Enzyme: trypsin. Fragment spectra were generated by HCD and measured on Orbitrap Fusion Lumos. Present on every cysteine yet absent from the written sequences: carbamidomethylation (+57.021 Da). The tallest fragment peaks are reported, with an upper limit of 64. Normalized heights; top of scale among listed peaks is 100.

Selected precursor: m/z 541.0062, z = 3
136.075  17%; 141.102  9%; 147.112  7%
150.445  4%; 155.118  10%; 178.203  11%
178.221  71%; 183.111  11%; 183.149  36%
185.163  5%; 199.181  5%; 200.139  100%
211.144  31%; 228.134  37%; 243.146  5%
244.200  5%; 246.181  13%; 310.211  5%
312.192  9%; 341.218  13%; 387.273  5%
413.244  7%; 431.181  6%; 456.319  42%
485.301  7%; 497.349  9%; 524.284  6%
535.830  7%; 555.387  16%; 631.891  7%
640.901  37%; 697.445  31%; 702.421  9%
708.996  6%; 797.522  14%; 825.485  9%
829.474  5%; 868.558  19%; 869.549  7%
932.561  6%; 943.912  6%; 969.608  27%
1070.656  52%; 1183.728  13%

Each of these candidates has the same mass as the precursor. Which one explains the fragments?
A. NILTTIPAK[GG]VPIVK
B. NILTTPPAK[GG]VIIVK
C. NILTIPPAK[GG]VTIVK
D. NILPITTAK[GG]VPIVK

D, NILPITTAK[GG]VPIVK.

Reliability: 99%
Peaks accounted for: 147.112 = y1, 246.181 = y2, 456.319 = y4, 555.387 = y5, 797.522 = y6, 868.558 = y7, 969.608 = y8, 485.301 = y8^2, 1070.656 = y9, 535.830 = y9^2, 1183.728 = y10, 640.901 = y11^2, 697.445 = y12^2, 228.134 = b2, 341.218 = b3, 631.891 = y11-H2O^2, 200.139 = a2, 183.149 = int(LP-CO), 211.144 = int(LP), 310.211 = int(VPI), 312.192 = int(PIT)